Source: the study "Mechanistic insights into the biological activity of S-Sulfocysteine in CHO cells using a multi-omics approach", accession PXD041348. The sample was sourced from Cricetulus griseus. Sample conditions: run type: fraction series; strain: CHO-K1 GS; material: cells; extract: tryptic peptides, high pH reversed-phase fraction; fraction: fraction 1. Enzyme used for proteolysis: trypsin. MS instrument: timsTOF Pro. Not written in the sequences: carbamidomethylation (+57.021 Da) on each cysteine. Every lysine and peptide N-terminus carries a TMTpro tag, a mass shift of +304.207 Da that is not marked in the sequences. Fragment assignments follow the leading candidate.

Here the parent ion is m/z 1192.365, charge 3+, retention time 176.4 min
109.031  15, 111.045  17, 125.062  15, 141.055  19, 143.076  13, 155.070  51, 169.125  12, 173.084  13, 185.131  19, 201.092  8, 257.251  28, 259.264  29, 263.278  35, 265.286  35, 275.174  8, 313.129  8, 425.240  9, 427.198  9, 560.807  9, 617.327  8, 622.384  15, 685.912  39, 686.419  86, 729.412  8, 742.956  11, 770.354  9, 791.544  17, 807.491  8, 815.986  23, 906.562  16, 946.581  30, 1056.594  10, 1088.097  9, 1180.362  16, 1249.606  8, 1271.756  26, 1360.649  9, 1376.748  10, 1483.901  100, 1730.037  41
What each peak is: {"PDLV internal": 425.240, "y11-H2O^2+": 729.412, "y4": 791.544, "y5": 906.562, "b6": 946.581, "b9": 1271.756, "y10": 1376.748, "b11": 1483.901, "b13": 1730.037}
Proposed peptides:
1. LITVNTPDLVLFVGEALVGNEAVDQLVK 0.90
Mods: only the fixed ones; Elemental formula: C151[13C]14H274N34[15N]4O48; Bonds covered: 7 of 27; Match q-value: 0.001; Observed mass: 3574.073 Da; Order taken from the database: L1-T6, P7-L9, V10-L11, F12-V13, G14-V18, G19-V23, Q25-K28